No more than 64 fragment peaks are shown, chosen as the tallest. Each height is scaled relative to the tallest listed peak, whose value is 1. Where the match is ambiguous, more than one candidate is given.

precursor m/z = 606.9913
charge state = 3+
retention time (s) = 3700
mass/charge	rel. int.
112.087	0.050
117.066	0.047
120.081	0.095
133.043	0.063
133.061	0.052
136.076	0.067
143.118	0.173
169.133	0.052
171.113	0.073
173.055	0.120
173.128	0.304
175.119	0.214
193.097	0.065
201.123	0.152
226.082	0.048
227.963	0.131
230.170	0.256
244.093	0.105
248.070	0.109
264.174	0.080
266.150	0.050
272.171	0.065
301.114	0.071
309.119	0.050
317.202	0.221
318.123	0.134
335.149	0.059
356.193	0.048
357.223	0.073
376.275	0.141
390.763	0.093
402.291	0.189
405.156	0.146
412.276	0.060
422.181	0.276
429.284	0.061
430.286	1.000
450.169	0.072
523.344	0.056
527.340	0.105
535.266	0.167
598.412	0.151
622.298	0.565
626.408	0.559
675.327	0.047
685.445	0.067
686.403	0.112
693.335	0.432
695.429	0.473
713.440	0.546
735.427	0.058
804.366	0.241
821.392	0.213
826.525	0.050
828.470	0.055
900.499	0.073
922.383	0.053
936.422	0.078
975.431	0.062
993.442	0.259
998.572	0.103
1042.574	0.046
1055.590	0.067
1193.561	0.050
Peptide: [TMT6plex]-SLPVSLGDQASISC[Carbamidomethyl]R - high
Modified residues: a TMT 6/10/11-plex tag on the N-terminus and carbamidomethylation on C14; Mass error: +0.7 ppm; Matched intensity: 81%; Bonds covered: 14 of 14; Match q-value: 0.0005; Observed mass: 1817.952 Da; Termini: one end was not made by the enzyme
Fragment ions: 175.119 [y1] | 335.149 [y2] | 422.181 [y3] | 535.266 [y4] | 622.298 [y5] | 693.335 [y6] | 821.392 [y7] | 936.422 [y8] | 993.442 [y9] | 1193.561 [y11] | 317.202 [b1] | 430.286 [b2] | 527.340 [b3] | 626.408 [b4] | 713.440 [b5] | 826.525 [b6] | 998.572 [b8] | 318.123 [y2-17] | 405.156 [y3-17] | 675.327 [y6-18] | 804.366 [y7-17] | 975.431 [y9-18] | 412.276 [b2-18] | 695.429 [b5-18] | 402.291 [a2] | 598.412 [a4] | 685.445 [a5] | 143.118 [int LG-28] | 171.113 [int LG] | 173.055 [int GD] | 173.128 [int SL-28] | 201.123 [int SL] | 244.093 [int DQ] | 248.070 [int SC[Carbamidomethyl]] | 301.114 [int GDQ] | 112.087 [immonium R-17] | 133.043 [immonium C(cam)] | 230.170 [cleaved tag]

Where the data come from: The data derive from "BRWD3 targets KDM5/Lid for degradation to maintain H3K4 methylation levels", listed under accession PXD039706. The sample was sourced from Drosophila melanogaster. Sample details: material: embryos; time: 18-24 h after egg laying; extract: anti-HA immunoprecipitation; mixed conditions: BRWD3-HA IP and Oregon-R control IP, 3 replicates each. Enzymatic digestion was performed using trypsin. Fragmentation by HCD; spectra measured on Orbitrap Fusion.